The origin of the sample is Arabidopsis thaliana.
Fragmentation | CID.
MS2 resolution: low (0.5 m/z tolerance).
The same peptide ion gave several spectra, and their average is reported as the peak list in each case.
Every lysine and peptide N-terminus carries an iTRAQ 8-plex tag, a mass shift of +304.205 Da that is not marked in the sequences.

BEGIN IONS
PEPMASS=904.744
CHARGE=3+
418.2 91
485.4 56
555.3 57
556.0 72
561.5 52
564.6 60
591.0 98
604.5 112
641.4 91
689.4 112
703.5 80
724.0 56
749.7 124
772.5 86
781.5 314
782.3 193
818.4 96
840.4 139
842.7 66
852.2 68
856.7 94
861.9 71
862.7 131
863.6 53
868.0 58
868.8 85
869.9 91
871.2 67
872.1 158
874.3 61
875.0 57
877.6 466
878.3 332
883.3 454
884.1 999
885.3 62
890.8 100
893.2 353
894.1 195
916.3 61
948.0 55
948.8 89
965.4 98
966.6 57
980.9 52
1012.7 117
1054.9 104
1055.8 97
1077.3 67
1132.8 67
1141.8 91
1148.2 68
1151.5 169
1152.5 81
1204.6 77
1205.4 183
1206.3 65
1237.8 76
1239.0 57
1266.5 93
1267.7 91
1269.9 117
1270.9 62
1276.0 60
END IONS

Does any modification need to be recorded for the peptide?
Yes, it bears oxidation on M11 and oxidation on M14.

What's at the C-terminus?
Arginine, i.e. R.

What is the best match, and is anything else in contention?
IGEVHEGTATM(ox)DWM(ox)EQEQER (0.95)

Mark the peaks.
y(5) = 689.4; y(6) = 818.4; y(7) = 965.4; y(8) = 1151.5; y(9) = 1266.5; y(17)(2+) = 1054.9; y(19)(2+) = 1148.2; b(1) = 418.2; b(3) = 604.5; b(4) = 703.5; b(5) = 840.4; b(6)(2+) = 485.4; b(11)(2+) = 724.0; b(12)(2+) = 781.5; b(14)(2+) = 948.0; b(15)(2+) = 1012.7; b(18)(2+) = 1205.4; b(19)(2+) = 1269.9; b(10)-H2O(2+) = 641.4; b(12)-H2O(2+) = 772.5; y(7) iso1 = 966.6; y(8) iso1 = 1152.5; y(9) iso1 = 1267.7